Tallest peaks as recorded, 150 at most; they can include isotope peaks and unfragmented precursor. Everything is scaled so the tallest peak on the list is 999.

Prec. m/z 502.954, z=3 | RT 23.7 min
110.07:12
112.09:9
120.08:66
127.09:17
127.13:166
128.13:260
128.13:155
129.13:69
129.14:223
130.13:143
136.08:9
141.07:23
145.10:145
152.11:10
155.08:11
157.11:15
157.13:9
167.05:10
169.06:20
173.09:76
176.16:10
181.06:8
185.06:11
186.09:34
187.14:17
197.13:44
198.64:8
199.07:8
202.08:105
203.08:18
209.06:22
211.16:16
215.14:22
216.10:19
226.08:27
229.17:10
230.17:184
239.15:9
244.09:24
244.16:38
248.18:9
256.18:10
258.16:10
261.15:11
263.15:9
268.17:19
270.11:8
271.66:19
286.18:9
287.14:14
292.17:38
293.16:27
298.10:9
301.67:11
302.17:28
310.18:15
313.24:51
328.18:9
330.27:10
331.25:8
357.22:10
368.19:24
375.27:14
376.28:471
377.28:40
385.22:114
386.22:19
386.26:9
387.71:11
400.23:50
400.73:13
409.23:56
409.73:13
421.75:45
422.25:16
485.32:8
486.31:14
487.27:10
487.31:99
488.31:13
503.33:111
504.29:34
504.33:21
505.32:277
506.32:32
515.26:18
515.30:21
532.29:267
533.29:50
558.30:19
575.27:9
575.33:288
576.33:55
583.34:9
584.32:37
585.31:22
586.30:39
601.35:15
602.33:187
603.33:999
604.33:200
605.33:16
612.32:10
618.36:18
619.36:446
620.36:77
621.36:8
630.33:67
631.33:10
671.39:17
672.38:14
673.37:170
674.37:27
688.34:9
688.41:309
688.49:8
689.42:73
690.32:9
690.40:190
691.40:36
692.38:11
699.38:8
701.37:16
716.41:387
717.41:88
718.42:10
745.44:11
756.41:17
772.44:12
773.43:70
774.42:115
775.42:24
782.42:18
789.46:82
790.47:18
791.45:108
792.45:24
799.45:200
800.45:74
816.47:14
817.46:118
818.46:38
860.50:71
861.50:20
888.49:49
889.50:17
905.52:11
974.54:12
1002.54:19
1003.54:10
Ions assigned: 112.09 imm(R-NH3); 120.08 b2-NH3++; 127.13 reporter; 128.13 reporter; 128.13 reporter; 129.13 reporter; 129.14 reporter; 130.13 reporter; 145.10 TA-CO internal; 155.08 TA-H2O internal; 173.09 TA internal; 186.09 AN internal; 187.14 IT-CO internal; 197.13 IT-H2O internal; 215.14 IT internal; 216.10 NE-CO internal; 226.08 NE-H2O internal; 230.17 tag ion; 239.15 b2-NH3; 244.09 NE internal; 244.16 y2-H2O++; 256.18 b2; 268.17 AIT-H2O internal; 286.18 AIT internal; 287.14 TAN internal; 293.16 b5-H2O++; 301.67 y3-NH3++; 302.17 b5++; 310.18 y3++; 357.22 a3; 368.19 b3-NH3; 376.28 y1; 377.28 y1 iso1; 385.22 b3; 386.22 b3 iso1; 387.71 y5-NH3++; 400.23 b7-H2O++; 400.73 b7-H2O++ iso1; 409.23 b7++; 409.73 b7++ iso1; 487.31 y2-H2O; 488.31 y2-H2O iso1; 504.29 a4; 505.32 y2; 506.32 y2 iso1; 515.26 b4-NH3; 532.29 b4; 533.29 b4 iso1; 575.33 a5; 576.33 a5 iso1; 585.31 b5-H2O; 586.30 b5-NH3; 601.35 y3-H2O; 602.33 y3-NH3; 603.33 b5; 604.33 b5 iso1; 605.33 b5 iso2; 619.36 y3; 620.36 y3 iso1; 672.38 y4-H2O; 673.37 y4-NH3; 674.37 y4-NH3 iso1; 688.41 a6; 689.42 a6 iso1; 690.40 y4; 691.40 y4 iso1; 699.38 b6-NH3; 716.41 b6; 717.41 b6 iso1; 718.42 b6 iso2; 774.42 y5-NH3; 775.42 y5-NH3 iso1; 789.46 a7; 790.47 a7 iso1; 791.45 y5; 792.45 y5 iso1; 799.45 b7-H2O; 800.45 b7-H2O iso1; 817.46 b7; 818.46 b7 iso1; 860.50 a8; 861.50 a8 iso1; 888.49 b8; 889.50 b8 iso1; 974.54 a9; 1002.54 b9; 1003.54 b9 iso1
Candidates:
#1 RVEFAITANEK[TMT6plex], probability 99%
Chemical formula: C64[13C]4H112N17[15N]O20
Calculated mass: 1505.8405 Da
Bond coverage: 9 of 10
Precursor neutral mass: 1505.840 Da
Order taken from the database: R1-V2

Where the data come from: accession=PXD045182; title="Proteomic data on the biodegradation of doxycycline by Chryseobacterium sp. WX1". Organism of origin: Chryseobacterium sp. P567. Conditions of this sample: strain: WX1; material: cells; time: 24 h; medium: doxycycline degradation medium. Proteolysis was carried out with trypsin. Note that the data were acquired on Orbitrap Exploris 480 with HCD fragmentation.